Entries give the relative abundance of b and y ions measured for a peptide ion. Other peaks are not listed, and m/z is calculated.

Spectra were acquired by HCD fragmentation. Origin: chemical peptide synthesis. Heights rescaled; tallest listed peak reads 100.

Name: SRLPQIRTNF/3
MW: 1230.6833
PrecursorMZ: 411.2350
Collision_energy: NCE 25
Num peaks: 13
166.086 16 y1
227.642 1 b4++
244.140 5 b2
291.672 5 b5++
357.224 27 b3
426.264 7 b7++
454.277 1 b4
476.788 4 b8++
533.809 100 b9++
537.278 11 y4
582.336 11 b5
650.362 17 y5
778.421 1 y6

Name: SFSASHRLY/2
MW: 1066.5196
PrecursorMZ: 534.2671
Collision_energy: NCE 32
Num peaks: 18
182.081 10 y1
235.108 26 b2
294.666 4 y4++
295.165 3 y2
322.140 9 b3
338.182 9 y5++
373.701 6 y6++
387.188 6 b7++
417.217 25 y7++
443.730 5 b8++
451.266 10 y3
490.751 11 y8++
588.325 21 y4
675.357 37 y5
746.394 31 y6
773.369 2 b7
833.426 100 y7
886.453 4 b8

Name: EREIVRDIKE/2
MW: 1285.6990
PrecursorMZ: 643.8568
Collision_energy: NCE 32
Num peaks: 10
148.060 10 y1
276.155 10 y2
286.151 5 b2
389.239 10 y3
415.194 10 b3
449.741 52 b7++
506.283 5 b8++
570.330 100 b9++
579.336 90 y9++
1001.563 10 y8

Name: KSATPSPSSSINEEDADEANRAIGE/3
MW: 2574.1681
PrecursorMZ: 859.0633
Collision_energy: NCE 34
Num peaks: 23
148.060 17 y1
205.082 40 y2
287.171 3 b3
318.166 5 y3
378.698 3 b8++
388.219 22 b4
545.304 7 y5
572.304 19 b6
643.815 8 b13++
659.347 11 y6
730.384 25 y7
756.389 6 b8
859.427 100 y8
930.453 21 b10
974.454 18 y9
1043.537 14 b11
1045.491 11 y10
1093.993 3 b21++
1094.485 4 y21++
1129.512 5 b22++
1157.580 6 b12
1160.518 13 y11
1289.560 4 y12

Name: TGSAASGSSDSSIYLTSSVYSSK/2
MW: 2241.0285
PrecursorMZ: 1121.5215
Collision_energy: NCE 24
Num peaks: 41
147.113 4 y1
159.076 3 b2
234.145 12 y2
246.108 6 b3
317.146 9 b4
321.177 32 y3
388.183 29 b5
475.215 12 b6
484.240 58 y4
532.236 6 b7
583.309 10 y5
619.268 10 b8
670.341 20 y6
706.300 5 b9
757.373 42 y7
821.327 17 b10
858.420 72 y8
908.359 9 b11
927.934 8 y18++
963.452 10 y19++
971.504 44 y9
995.391 8 b12
998.971 6 y20++
1042.487 6 y21++
1070.998 2 y22++
1108.475 18 b13
1134.568 100 y10
1247.652 16 y11
1271.539 13 b14
1334.684 20 y12
1384.623 15 b15
1421.716 19 y13
1485.670 6 b16
1536.743 17 y14
1623.775 27 y15
1710.807 14 y16
1758.803 2 b19
1767.828 36 y17
1854.860 29 y18
1921.866 2 b20
1925.897 7 y19

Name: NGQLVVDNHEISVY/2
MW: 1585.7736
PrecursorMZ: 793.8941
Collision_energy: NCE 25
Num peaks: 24
172.072 8 b2
182.081 31 y1
281.150 29 y2
300.130 100 b3
368.182 20 y3
413.214 67 b4
512.283 38 b5
553.765 15 b10++
587.791 5 y10++
610.308 21 y5
611.351 14 b6
653.823 50 b12++
703.357 11 b13++
726.378 3 b7
747.367 4 y6
861.410 8 y7
976.437 29 y8
1075.505 62 y9
1106.522 12 b10
1174.574 45 y10
1219.607 40 b11
1287.658 27 y11
1306.639 18 b12
1405.707 2 b13

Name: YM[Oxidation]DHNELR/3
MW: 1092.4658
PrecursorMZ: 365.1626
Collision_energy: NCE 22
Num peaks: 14
175.119 6 y1
266.148 3 y4++
282.100 6 b4++
288.203 11 y2
311.106 3 b2
334.677 13 y5++
339.121 5 b5++
392.191 41 y6++
403.642 1 b6++
417.246 13 y3
465.709 100 y7++
531.289 17 y4
563.192 3 b4
668.347 2 y5

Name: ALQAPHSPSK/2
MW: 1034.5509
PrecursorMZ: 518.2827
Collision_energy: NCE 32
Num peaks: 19
147.113 9 y1
185.128 40 b2
234.145 5 y2
278.148 2 y5++
313.187 54 b3
326.674 7 y6++
331.198 25 y3
362.193 2 y7++
384.224 14 b4
418.230 35 y4
426.222 22 y8++
482.764 15 y9++
555.289 17 y5
618.336 3 b6
652.341 100 y6
705.368 16 b7
723.378 72 y7
851.437 47 y8
889.453 2 b9

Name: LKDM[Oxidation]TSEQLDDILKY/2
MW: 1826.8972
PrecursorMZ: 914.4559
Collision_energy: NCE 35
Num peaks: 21
182.081 33 y1
242.186 57 b2
310.176 100 y2
357.213 21 b3
423.260 21 y3
440.245 19 y7++
475.218 6 b8++
504.249 14 b4
536.344 9 y4
589.274 6 b10++
605.296 14 b5
651.371 14 y5
821.371 10 b7
879.482 6 y7
949.430 17 b8
1062.514 7 b9
1177.541 12 b10
1223.615 19 y10
1292.568 23 b11
1324.663 24 y11
1471.698 11 y12

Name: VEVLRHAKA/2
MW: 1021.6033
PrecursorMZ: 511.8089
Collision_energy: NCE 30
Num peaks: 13
218.150 20 y2
229.118 40 b2
289.187 13 y3
397.753 34 y7++
462.275 31 y8++
467.285 100 b8++
582.347 9 y5
597.372 10 b5
695.431 24 y6
734.431 13 b6
794.500 34 y7
805.468 32 b7
923.542 11 y8

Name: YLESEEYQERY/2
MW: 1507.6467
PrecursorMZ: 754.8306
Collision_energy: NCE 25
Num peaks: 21
182.081 1 y1
277.155 70 b2
338.182 9 y2
406.197 23 b3
467.225 14 y3
493.229 5 b4
552.236 2 y8++
595.283 22 y4
616.757 4 y9++
622.272 4 b5
664.294 8 b10++
673.299 6 y10++
751.314 4 b6
758.347 35 y5
887.389 36 y6
914.378 2 b7
1016.432 25 y7
1042.436 2 b8
1103.464 74 y8
1232.507 100 y9
1345.591 9 y10

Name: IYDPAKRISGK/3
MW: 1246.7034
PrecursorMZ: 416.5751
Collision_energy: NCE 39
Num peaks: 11
147.113 43 y1
204.134 16 y2
291.166 11 y3
380.245 7 y7++
404.250 6 y4
428.772 87 y8++
486.285 4 y9++
560.352 33 y5
688.446 47 y6
759.484 100 y7
856.536 65 y8